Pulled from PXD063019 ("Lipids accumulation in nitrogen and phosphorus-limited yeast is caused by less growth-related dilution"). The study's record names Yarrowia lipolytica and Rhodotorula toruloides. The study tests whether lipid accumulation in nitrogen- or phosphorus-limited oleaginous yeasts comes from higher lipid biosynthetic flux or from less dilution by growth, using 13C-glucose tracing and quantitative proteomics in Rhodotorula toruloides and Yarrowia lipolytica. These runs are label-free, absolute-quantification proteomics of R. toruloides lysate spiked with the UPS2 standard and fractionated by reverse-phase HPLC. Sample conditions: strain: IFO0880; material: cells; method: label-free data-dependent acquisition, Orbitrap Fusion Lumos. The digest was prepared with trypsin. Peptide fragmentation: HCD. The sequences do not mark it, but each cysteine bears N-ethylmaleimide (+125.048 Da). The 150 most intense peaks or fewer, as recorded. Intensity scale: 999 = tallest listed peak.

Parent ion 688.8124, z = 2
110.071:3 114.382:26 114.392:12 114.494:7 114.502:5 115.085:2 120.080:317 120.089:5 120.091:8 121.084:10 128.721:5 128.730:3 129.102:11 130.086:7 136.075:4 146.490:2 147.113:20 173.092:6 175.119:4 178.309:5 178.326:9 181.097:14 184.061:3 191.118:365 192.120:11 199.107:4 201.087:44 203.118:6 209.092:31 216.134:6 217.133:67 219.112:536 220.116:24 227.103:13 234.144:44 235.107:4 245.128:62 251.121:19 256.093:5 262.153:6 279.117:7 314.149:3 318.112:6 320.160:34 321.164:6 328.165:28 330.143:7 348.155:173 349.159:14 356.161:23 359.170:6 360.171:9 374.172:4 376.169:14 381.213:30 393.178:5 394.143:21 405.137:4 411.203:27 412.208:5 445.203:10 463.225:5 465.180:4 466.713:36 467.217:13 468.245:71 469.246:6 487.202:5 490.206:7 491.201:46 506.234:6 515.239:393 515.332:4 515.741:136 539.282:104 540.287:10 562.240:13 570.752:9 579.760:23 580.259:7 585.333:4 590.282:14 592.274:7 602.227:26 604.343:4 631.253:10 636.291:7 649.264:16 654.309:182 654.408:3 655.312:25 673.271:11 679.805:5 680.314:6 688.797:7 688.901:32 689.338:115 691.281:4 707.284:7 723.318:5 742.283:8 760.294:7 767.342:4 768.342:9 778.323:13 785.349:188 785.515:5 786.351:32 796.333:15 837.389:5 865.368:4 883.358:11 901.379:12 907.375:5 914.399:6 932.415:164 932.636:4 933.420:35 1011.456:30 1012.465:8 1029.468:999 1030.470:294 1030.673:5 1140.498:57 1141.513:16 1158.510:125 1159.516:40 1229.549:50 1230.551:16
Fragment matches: {"147.113": "y1", "234.144": "y2", "381.213": "y3", "468.245": "y4", "539.282": "y5", "654.309": "y6", "785.349": "y7", "393.178": "y7^2", "932.415": "y8", "466.713": "y8^2", "1029.468": "y9", "515.239": "y9^2", "1158.510": "y10", "579.760": "y10^2", "1229.549": "y11", "219.112": "b2", "348.155": "b3", "445.203": "b4", "592.274": "b5", "723.318": "b6", "129.102": "y1-H2O", "130.086": "y1-NH3", "216.134": "y2-H2O", "767.342": "y7-H2O", "914.399": "y8-H2O", "1011.456": "y9-H2O", "506.234": "y9-H2O^2", "1140.498": "y10-H2O", "570.752": "y10-H2O^2", "330.143": "b3-H2O", "191.118": "a2", "320.160": "a3", "679.805": "precursor-H2O^2", "173.092": "internal-AE-CO", "199.107": "internal-EP-CO", "201.087": "internal-AE", "209.092": "internal-EP-H2O", "217.133": "internal-PF-CO", "227.103": "internal-EP", "235.107": "internal-SF", "245.128": "internal-PF", "251.121": "internal-FM-CO", "279.117": "internal-FM", "318.112": "internal-MDA", "356.161": "internal-EPF-H2O", "374.172": "internal-EPF", "376.169": "internal-PFM", "394.143": "internal-FMD", "465.180": "internal-FMDA", "649.264": "internal-PFMDAS", "120.080": "F immonium", "121.084": "F immonium iso1", "192.120": "a2 iso1", "220.116": "b2 iso1", "321.164": "a3 iso1", "349.159": "b3 iso1", "467.217": "y8^2 iso1", "469.246": "y4 iso1", "515.741": "y9^2 iso1", "540.287": "y5 iso1", "580.259": "y10^2 iso1", "655.312": "y6 iso1", "786.351": "y7 iso1", "933.420": "y8 iso1", "1012.465": "y9-H2O iso1", "1030.470": "y9 iso1", "1159.516": "y10 iso1", "1230.551": "y11 iso1"}
Best hit: FAEPFMDASFSK [99%]
Formula: C64H89N13O19S
Calculated mass: 1375.6118 Da
Precursor error: -1.2 ppm
Matched intensity: 88%
Bonds covered: 11 of 11
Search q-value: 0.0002